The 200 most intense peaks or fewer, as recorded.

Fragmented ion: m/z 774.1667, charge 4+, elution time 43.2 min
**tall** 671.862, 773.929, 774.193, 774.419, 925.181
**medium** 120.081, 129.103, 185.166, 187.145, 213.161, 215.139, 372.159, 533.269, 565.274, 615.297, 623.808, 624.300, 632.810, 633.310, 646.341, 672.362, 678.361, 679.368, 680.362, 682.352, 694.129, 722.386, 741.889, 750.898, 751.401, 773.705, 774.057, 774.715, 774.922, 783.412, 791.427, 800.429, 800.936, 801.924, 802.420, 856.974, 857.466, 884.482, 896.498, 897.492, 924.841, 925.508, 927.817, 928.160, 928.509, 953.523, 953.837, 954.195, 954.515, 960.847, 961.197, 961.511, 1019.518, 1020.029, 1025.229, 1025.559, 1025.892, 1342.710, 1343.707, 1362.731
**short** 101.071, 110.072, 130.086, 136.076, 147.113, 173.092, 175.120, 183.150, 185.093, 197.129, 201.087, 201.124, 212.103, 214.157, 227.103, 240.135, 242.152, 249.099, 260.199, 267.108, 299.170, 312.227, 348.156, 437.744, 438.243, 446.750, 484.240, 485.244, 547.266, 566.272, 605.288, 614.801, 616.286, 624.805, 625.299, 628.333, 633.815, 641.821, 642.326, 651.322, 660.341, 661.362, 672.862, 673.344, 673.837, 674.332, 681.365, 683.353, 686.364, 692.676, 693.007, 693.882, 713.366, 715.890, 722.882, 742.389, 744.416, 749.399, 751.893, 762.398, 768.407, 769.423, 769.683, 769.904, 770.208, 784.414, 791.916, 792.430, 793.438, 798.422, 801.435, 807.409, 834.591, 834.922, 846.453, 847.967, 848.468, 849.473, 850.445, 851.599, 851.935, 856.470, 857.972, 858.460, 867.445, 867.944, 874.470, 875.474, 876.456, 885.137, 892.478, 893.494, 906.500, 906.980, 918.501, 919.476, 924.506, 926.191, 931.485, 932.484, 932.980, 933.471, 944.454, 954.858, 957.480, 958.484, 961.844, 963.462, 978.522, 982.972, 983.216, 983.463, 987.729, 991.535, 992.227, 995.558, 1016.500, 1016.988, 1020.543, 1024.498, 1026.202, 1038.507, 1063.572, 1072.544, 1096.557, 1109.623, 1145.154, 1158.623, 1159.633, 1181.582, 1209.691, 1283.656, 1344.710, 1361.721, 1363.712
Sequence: QIM[Oxidation]LMKDFGTTVLVGTPSYVLHLGETAR (0.80); else QIMLM[Oxidation]KDFGTTVLVGTPSYVLHLGETAR (0.10)
The doubt is over which residue is modified.
Source protein: Phenylacetate-coenzyme A ligase (SAMN02745219_02829, A0A1M6KAR2) | Position in protein: 166-193 | Neutral mass: 3092.638 Da
Peak assignments under the best match: y1 175.12, y5 533.27, y6 646.34, y7 783.41, y8 896.50, y9 995.56, y10 1158.62, y12 1342.71, y12++ 671.86, y13++ 722.39, y14++ 750.90, y15++ 800.43, y16++ 856.97, y17++ 906.50, b2 242.15, b5 633.31, b10 1181.58, b11++ 641.82, b16++ 876.46, y6-H2O 628.33, y9-NH3 978.52, y13-H2O++ 713.37, y14-H2O++ 741.89, y15-H2O++ 791.43, y15-NH3++ 791.92, y16-H2O++ 847.97, b3-NH3 372.16, b4-NH3 485.24, b5-H2O 615.30, b5-NH3 616.29, b11-H2O++ 632.81, b12-H2O++ 682.35, b16-H2O++ 867.45, a1 101.07, a2 214.16, prec-NH3++++ 769.90, int VLV 312.23, int PSY 348.16, imm H 110.07, imm F 120.08, imm Y 136.08, b11++ M+1 642.33, y12++ M+1 672.36, y12++ M+2 672.86, y13++ M+1 722.88, y14-H2O++ M+1 742.39, y14++ M+1 751.40, y7 M+1 784.41, y15++ M+1 800.94, y15++ M+2 801.44, y16-H2O++ M+1 848.47, b16-H2O++ M+1 867.94, y10 M+1 1159.63, y12 M+1 1343.71, y12 M+2 1344.71

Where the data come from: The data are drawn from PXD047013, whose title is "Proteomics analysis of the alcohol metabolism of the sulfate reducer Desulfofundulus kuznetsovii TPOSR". The analysed material came from Desulfofundulus sp. TPOSR. Sample conditions: strain: TPOSR (DSM 110707); genome: GCF_011393055.1; material: cells; treatment: lactate (20 mM) as electron donor; time: mid-exponential phase. The proteins were cleaved with trypsin. Spectra from Orbitrap Exploris 480, fragmentation method HCD.